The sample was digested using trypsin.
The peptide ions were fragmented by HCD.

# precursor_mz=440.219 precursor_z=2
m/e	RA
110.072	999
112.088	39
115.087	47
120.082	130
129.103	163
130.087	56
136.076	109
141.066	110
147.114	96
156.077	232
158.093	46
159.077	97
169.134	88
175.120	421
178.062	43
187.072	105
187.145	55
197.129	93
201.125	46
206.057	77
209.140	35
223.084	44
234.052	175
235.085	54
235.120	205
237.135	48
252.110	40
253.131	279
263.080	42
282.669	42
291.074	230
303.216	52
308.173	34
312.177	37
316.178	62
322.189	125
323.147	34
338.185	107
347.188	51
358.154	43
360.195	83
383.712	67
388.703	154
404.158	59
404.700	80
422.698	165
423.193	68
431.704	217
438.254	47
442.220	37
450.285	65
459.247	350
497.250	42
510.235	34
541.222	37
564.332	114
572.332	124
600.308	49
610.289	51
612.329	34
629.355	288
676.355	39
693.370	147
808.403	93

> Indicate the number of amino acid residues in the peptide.
Residues: 7.

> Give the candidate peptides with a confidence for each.
* ADENFKR | 0.99

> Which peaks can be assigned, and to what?
175.120: y1, 431.704: parent-NH3++, 693.370: y5, 120.082: imm F, 564.332: y4, 338.185: y5-H2O++, 187.072: b2, 159.077: a2, 808.403: y6, 404.700: y6++, 450.285: y3, 303.216: y2, 347.188: y5++, 158.093: y1-NH3, 282.669: y4++, 112.088: imm R-NH3, 676.355: y5-NH3

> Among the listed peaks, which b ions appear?
b2.

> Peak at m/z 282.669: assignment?
m/z 282.669 represents y4++, namely the last 4 residues (NFKR), charge 2+.